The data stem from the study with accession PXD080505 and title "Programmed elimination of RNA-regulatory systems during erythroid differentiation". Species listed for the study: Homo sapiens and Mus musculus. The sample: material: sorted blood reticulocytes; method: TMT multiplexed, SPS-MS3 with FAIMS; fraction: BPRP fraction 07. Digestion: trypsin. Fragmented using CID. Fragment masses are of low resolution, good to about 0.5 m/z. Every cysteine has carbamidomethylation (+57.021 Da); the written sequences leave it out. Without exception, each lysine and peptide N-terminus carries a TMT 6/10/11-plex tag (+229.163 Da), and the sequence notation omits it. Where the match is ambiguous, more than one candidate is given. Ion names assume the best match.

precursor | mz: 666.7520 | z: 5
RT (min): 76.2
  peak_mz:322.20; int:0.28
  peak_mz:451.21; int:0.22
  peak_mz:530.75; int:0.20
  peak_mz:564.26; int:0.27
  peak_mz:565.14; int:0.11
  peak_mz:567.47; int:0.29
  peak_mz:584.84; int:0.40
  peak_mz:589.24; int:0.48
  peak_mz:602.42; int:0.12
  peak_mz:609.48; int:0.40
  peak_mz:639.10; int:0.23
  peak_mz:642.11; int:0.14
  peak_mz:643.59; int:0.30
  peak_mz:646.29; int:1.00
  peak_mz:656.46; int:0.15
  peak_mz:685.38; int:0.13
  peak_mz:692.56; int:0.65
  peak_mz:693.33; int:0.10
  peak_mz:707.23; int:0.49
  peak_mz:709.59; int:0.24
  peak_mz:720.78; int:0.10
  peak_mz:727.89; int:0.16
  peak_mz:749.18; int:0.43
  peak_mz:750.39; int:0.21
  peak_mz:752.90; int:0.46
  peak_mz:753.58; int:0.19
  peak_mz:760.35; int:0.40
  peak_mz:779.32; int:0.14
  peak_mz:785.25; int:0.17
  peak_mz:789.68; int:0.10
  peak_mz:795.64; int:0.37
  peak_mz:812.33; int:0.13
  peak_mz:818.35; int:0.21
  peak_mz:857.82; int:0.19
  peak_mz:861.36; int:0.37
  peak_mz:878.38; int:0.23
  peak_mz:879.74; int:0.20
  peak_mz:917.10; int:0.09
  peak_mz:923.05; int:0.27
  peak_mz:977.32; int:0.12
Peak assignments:
322.20 y(2)+
451.21 y(3)+
564.26 y(4)+
749.18 y(6)+
878.38 y(7)+
977.32 y(8)+
709.59 y(16)+++
795.64 y(18)+++
760.35 b(5)+
727.89 b(10)++
707.23 b(14)+++
785.25 b(16)+++
818.35 b(17)+++
923.05 b(20)+++
861.36 b(18)+++ or y(7)-NH3+
565.14 y(4)+ iso1
Shortlist:
1) SLTNDWEEHLAVKHFSVEGQLEFR (prob. 0.99)
PTMs: only the fixed ones | Elemental formula: C145[13C]8H231N37[15N]2O44 | Theoretical neutral mass: 3328.7246 Da | Mass error: -0.3 ppm | Intensity explained: 40% | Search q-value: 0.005 | Protein: Heat shock protein HSP 90-alpha (Hsp90aa1, P07901) | Taxon: Mus musculus